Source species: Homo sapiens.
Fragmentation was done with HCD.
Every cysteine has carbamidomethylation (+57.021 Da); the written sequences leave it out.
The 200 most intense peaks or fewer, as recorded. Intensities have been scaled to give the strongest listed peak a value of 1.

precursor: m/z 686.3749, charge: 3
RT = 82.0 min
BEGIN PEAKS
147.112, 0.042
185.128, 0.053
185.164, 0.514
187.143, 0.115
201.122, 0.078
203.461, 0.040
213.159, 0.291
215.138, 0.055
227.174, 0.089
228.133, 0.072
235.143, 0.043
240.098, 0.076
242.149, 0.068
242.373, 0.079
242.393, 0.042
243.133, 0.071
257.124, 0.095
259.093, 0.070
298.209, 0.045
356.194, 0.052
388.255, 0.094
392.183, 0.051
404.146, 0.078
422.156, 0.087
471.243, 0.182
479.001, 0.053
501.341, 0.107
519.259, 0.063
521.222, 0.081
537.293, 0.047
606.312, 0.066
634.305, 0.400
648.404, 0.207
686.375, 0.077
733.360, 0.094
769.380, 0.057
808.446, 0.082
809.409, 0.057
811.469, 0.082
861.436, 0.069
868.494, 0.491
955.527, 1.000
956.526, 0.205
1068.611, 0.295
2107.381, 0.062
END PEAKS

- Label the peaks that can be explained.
  y1 (147.112) | a2 (185.164) | internal-LS (201.122) | b2 (213.159) | internal-IE-CO (215.138) | internal-VQ (228.133) | internal-QL (242.149) | internal-IE (243.133) | internal-QQ (257.124) | internal-EE (259.093) | internal-VQQ (356.194) | y3 (388.255) | internal-EYV (392.183) | internal-EEY-H2O (404.146) | internal-EEY (422.156) | b4 (471.243) | y4 (501.341) | internal-YVQQ (519.259) | internal-EEYV (521.222) | a5 (606.312) | b5 (634.305) | y5 (648.404) | y6 (811.469) | b7 (861.436) | y7 (868.494) | y8 (955.527) | y8 13C (956.526) | y9 (1068.611)

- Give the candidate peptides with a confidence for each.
    VIEEYVQQLSGYFLQLK: 0.99